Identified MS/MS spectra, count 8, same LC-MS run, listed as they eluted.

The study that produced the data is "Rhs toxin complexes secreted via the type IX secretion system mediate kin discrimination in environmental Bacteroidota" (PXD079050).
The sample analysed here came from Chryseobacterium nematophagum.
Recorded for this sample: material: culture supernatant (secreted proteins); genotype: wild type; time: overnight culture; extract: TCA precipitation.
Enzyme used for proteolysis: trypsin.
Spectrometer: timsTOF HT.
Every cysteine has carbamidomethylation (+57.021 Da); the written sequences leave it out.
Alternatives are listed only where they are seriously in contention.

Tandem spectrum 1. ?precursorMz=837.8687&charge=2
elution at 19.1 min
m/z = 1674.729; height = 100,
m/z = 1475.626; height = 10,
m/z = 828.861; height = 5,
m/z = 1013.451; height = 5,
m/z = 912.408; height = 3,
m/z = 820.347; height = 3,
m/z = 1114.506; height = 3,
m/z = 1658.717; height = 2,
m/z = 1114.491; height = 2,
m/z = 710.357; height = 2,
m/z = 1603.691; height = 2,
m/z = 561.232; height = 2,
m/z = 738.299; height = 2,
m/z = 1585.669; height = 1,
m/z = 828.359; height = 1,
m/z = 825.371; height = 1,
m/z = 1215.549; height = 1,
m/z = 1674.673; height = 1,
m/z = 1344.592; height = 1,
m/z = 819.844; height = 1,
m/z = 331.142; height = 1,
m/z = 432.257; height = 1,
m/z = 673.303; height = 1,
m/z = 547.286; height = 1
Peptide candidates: {"AQMETTTSDYDREK": "99%"}
Matched peaks:
m/z 1674.729: prec
m/z 1475.626: y(12)
m/z 828.861: prec-H2O^2+
m/z 1013.451: y(8)
m/z 912.408: y(7)
m/z 1114.506: y(9)
m/z 710.357: y(5)
m/z 1603.691: y(13)
m/z 561.232: b(5)
m/z 1585.669: y(13)-H2O
m/z 825.371: y(6)
m/z 1215.549: y(10)
m/z 1344.592: y(11)
m/z 331.142: b(3)
m/z 432.257: y(3)
m/z 547.286: y(4)

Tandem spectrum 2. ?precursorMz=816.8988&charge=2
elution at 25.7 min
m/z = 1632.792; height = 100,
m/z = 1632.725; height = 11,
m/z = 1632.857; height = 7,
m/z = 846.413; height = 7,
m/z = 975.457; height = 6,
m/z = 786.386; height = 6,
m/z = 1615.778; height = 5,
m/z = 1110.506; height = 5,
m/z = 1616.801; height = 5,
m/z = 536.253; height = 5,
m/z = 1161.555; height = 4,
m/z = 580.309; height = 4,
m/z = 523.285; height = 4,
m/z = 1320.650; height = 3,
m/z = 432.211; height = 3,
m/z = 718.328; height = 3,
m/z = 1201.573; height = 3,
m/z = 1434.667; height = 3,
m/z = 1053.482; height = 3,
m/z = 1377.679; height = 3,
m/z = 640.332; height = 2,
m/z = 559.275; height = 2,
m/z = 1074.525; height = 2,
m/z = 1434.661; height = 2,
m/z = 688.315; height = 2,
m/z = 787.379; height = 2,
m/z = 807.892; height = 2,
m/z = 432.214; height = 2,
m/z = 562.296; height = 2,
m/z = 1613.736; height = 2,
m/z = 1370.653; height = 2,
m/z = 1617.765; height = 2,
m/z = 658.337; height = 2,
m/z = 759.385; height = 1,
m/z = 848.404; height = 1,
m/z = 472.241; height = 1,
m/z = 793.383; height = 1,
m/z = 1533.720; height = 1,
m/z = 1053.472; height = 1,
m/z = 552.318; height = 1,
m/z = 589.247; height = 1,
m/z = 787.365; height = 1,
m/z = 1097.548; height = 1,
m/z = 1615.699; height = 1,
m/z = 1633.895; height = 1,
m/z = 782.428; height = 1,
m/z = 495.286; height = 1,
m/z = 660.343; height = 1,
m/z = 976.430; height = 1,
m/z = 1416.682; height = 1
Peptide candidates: {"VVSGESVEPNVGNAM[+15.9949]K": "90%"}
Matched peaks:
m/z 1632.792: prec
m/z 846.413: y(8)
m/z 975.457: y(9)
m/z 536.253: y(5)
m/z 1161.555: y(11)
m/z 640.332: b(7)-H2O
m/z 559.275: b(6)
m/z 1074.525: y(10)
m/z 1434.661: y(14)
m/z 787.379: b(8)
m/z 807.892: prec-H2O^2+
m/z 1370.653: y(14)-CH4SO
m/z 658.337: b(7)
m/z 759.385: a(8)
m/z 472.241: b(5)
m/z 1533.720: y(15)
m/z 1097.548: b(11)

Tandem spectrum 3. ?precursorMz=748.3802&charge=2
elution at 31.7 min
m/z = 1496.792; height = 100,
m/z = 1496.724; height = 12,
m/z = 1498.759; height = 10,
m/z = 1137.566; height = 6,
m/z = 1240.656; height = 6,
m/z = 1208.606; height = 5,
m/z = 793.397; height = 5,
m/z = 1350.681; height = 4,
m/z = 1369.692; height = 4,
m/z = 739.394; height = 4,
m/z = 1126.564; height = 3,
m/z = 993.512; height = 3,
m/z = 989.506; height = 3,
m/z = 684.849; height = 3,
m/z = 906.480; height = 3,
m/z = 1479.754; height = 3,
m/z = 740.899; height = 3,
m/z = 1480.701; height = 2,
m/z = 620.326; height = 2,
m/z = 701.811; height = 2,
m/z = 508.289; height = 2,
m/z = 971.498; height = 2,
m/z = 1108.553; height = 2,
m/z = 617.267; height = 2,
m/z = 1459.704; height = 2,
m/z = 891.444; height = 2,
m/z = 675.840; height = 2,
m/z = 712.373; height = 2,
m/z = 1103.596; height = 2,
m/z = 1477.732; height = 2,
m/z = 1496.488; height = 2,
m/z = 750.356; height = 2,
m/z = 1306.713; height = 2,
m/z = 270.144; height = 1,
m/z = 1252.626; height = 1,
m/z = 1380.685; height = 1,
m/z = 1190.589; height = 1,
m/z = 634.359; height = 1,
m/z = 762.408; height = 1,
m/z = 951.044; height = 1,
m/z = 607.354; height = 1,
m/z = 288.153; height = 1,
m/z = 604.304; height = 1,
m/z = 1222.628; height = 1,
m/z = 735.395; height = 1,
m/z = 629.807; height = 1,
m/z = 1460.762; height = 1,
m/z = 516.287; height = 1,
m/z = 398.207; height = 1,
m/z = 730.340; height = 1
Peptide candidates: {"SSLAGSSINYNINR": "90%"}
Matched peaks:
m/z 1137.566: y(10)
m/z 1208.606: y(11)
m/z 793.397: y(6)
m/z 993.512: y(8)
m/z 906.480: y(7)
m/z 270.144: b(3)-H2O
m/z 288.153: b(3)
m/z 516.287: y(4)
m/z 398.207: b(5)-H2O

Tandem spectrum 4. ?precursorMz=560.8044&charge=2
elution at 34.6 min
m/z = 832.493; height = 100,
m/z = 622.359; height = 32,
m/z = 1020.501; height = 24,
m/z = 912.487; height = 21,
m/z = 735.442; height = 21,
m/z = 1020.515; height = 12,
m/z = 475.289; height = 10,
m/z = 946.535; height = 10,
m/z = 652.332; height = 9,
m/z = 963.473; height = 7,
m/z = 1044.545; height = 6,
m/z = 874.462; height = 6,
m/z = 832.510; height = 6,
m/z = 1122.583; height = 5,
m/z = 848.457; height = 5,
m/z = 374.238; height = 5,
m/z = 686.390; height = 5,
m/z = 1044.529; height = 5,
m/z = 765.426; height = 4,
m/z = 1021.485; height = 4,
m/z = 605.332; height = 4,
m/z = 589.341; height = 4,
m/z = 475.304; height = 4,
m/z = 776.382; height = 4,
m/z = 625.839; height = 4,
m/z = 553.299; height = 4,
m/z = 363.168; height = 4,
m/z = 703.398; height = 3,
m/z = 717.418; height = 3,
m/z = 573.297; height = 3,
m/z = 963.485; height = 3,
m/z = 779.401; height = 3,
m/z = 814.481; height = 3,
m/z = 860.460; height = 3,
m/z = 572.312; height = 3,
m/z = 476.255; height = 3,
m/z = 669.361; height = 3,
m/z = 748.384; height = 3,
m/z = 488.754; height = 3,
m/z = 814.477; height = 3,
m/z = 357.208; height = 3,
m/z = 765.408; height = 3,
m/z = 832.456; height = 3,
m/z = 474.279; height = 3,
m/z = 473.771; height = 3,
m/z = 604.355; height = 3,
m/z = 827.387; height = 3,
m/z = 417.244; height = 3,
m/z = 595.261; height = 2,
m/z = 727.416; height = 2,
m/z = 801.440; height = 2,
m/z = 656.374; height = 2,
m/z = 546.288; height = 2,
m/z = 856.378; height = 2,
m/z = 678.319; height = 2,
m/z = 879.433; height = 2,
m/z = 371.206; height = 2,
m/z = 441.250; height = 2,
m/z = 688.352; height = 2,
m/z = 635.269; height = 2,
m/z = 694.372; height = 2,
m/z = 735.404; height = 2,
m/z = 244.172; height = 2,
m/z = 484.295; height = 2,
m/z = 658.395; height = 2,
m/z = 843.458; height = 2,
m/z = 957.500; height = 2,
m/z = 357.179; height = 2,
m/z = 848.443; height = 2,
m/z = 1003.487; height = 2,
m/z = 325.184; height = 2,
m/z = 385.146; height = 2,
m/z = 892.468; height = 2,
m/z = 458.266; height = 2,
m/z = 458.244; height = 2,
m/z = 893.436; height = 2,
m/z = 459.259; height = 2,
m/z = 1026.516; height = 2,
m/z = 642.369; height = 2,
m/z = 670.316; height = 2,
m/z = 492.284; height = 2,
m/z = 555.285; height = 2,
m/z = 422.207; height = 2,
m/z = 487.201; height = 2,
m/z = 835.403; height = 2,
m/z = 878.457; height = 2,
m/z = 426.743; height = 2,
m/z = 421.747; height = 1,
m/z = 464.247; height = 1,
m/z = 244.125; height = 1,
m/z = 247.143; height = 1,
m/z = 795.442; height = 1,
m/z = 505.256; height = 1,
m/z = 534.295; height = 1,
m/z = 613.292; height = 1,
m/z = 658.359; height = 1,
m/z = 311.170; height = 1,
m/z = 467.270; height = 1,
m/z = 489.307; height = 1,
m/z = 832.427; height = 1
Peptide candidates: {"SSNPIFTNLK": "99%"}
Matched peaks:
m/z 832.493: y(7)
m/z 622.359: y(5)
m/z 735.442: y(6)
m/z 475.289: y(4)
m/z 946.535: y(8)
m/z 374.238: y(3)
m/z 686.390: internal PIFTNL
m/z 605.332: y(5)-NH3
m/z 363.168: internal FTN
m/z 814.481: y(7)-H2O
m/z 357.208: y(3)-NH3
m/z 473.771: y(8)^2+
m/z 604.355: y(5)-H2O
m/z 458.266: y(4)-NH3
m/z 459.259: internal PIFT

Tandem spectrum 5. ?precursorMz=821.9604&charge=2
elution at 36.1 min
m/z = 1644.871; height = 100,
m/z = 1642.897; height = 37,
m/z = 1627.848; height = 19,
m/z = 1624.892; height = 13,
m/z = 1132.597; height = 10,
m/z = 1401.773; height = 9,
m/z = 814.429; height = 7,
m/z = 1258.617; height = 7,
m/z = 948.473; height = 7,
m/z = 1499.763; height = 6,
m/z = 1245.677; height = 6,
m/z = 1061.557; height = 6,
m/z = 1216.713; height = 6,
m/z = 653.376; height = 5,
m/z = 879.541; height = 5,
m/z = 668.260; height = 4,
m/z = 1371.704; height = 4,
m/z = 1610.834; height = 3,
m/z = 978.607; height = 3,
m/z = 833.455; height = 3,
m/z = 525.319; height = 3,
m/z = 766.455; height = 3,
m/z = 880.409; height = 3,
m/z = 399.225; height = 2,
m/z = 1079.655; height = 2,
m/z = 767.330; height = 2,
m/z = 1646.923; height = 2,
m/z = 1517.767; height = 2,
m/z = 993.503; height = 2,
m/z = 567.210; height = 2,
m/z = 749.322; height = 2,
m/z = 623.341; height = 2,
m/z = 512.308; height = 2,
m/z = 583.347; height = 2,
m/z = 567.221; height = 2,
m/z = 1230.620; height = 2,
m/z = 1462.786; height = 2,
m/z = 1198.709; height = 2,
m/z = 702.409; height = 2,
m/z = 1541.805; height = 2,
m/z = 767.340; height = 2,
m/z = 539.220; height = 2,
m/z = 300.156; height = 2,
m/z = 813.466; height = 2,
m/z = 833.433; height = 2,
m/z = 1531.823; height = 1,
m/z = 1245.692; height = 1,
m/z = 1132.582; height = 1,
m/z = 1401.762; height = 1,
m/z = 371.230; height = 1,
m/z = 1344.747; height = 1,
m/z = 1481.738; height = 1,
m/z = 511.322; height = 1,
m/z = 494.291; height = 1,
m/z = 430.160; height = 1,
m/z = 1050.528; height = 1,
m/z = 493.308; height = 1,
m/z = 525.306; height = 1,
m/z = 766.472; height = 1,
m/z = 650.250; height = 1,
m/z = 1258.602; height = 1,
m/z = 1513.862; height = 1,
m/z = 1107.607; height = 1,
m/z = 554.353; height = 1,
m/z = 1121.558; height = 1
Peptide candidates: {"QIGVIALDTSGKEVGR": "90%"}
Matched peaks:
m/z 1132.597: y(11)
m/z 1401.773: y(14)
m/z 948.473: y(9)
m/z 1245.677: y(12)
m/z 1061.557: y(10)
m/z 833.455: y(8)
m/z 623.341: y(12)^2+
m/z 1344.747: y(13)
m/z 511.322: b(5)
m/z 494.291: b(5)-NH3
m/z 493.308: b(5)-H2O

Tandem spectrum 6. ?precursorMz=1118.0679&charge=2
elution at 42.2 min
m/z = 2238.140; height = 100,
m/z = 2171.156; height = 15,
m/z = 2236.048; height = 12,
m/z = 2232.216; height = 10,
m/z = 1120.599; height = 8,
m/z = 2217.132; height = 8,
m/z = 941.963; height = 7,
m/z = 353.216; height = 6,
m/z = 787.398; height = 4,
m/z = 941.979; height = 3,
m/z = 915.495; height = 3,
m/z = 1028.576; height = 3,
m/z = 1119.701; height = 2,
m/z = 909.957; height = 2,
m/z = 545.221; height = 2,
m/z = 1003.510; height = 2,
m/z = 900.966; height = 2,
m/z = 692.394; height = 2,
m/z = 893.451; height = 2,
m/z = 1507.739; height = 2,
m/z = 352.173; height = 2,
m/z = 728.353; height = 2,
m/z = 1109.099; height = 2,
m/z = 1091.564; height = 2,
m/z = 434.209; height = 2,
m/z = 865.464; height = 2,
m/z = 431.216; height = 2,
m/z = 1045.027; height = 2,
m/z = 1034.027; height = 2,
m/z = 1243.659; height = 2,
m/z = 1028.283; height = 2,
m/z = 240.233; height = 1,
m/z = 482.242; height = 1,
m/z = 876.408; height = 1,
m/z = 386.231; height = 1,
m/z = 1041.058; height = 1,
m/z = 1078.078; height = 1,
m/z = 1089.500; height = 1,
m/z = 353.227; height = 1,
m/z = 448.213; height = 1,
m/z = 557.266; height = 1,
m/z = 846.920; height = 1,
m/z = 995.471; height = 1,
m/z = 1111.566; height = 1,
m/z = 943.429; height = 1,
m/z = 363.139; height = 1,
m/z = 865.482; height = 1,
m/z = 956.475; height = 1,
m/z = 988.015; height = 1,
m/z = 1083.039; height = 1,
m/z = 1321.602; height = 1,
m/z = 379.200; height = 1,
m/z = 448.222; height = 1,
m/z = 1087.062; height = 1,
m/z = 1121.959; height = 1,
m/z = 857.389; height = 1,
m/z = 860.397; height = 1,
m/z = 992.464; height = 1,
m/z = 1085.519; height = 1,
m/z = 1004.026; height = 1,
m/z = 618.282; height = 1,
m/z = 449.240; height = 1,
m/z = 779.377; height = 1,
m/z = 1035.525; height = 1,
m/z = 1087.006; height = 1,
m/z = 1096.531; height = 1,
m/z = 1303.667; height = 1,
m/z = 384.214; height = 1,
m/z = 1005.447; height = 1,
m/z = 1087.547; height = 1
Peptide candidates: {"APAIPYDYTSQIKPELPGM[+15.9949]K": "90%"}
Matched peaks:
m/z 941.963: y(16)^2+
m/z 353.216: b(4)
m/z 787.398: y(7)
m/z 915.495: y(8)
m/z 1028.576: y(9)
m/z 909.957: y(16)-CH4SO^2+
m/z 893.451: y(15)^2+
m/z 728.353: b(7)
m/z 1045.027: b(19)^2+
m/z 1034.027: y(18)^2+
m/z 1243.659: y(11)
m/z 448.222: y(4)
m/z 992.464: b(9)

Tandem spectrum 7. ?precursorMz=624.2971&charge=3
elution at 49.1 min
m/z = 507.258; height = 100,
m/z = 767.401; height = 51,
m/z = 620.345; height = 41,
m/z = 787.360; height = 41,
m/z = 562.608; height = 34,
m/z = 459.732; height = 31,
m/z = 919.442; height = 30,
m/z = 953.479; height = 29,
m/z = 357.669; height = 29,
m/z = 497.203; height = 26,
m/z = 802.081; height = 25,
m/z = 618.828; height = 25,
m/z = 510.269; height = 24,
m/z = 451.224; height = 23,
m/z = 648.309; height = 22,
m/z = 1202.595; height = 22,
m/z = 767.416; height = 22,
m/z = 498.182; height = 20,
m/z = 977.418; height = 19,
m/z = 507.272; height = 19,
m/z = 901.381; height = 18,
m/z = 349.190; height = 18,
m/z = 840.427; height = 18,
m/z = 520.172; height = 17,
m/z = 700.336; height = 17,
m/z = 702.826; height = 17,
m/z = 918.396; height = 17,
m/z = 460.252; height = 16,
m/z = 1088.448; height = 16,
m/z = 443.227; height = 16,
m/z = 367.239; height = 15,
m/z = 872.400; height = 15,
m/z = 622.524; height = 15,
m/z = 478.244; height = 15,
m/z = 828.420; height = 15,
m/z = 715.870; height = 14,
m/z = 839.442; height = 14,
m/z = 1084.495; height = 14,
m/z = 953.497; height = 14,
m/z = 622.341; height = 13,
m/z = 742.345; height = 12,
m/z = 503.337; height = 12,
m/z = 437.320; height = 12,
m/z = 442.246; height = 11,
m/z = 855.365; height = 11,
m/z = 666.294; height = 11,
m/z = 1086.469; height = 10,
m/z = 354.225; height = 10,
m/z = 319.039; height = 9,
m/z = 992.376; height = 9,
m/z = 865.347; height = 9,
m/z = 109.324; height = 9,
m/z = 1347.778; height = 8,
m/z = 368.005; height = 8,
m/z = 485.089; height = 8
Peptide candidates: {"QIGGSATDGMDAFLGTMAK": "90%"}
Matched peaks:
m/z 507.258: y(5)
m/z 620.345: y(6)
m/z 787.360: b(9)
m/z 953.479: y(9)
m/z 767.416: y(7)
m/z 901.381: b(10)-NH3
m/z 349.190: y(3)
m/z 918.396: b(10)
m/z 443.227: b(5)
m/z 1086.469: b(12)-H2O

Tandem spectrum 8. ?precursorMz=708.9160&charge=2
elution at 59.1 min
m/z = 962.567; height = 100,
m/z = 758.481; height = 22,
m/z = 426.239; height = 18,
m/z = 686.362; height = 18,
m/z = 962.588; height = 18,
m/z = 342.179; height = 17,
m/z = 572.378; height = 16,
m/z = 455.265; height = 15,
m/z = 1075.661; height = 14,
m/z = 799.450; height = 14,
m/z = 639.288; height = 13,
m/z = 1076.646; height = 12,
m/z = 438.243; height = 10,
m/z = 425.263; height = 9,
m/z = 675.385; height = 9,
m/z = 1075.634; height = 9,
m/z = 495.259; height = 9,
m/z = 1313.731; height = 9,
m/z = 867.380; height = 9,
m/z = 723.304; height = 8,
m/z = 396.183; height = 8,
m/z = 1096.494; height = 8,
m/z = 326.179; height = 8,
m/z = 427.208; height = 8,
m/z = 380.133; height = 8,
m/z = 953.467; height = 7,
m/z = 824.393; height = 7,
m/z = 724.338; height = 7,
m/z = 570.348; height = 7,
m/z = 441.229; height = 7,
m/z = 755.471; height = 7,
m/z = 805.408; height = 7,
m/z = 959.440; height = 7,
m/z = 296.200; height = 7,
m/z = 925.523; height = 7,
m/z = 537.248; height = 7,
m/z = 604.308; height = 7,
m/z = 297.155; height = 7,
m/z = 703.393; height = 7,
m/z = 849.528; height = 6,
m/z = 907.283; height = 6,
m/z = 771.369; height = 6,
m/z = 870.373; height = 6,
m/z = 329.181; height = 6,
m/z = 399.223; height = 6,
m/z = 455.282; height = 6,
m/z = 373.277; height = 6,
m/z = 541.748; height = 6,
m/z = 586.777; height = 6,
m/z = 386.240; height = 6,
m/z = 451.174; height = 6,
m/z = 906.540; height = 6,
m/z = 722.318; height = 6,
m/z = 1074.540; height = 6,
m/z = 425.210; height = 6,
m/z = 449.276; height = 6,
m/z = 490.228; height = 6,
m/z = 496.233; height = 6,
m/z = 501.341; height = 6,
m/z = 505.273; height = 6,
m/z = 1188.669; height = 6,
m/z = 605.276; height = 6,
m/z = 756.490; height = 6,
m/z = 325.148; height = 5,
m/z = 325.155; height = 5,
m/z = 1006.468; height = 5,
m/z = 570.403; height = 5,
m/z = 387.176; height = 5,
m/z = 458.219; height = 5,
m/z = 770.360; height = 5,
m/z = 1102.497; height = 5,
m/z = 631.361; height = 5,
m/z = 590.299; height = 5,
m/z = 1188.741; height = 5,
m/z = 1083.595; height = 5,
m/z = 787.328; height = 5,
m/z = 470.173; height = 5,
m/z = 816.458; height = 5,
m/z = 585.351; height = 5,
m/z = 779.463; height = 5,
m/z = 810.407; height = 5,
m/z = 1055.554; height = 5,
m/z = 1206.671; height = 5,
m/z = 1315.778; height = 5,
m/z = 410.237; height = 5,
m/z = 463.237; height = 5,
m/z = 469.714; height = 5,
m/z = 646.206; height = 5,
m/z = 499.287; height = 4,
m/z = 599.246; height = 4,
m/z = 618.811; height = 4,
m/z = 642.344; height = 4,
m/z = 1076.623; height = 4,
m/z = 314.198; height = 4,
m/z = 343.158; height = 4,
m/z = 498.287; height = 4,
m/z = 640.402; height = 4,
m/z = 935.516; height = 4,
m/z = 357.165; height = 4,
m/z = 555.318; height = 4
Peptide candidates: {"NNLLGFSVAQILK": "99%"}
Matched peaks:
m/z 962.567: y(9)
m/z 758.481: y(7)
m/z 342.179: b(3)
m/z 572.378: y(5)
m/z 455.265: b(4)
m/z 1075.661: y(10)
m/z 438.243: b(4)-NH3
m/z 495.259: b(5)-NH3
m/z 373.277: y(3)
m/z 501.341: y(4)
m/z 325.148: b(3)-NH3
m/z 1188.741: y(11)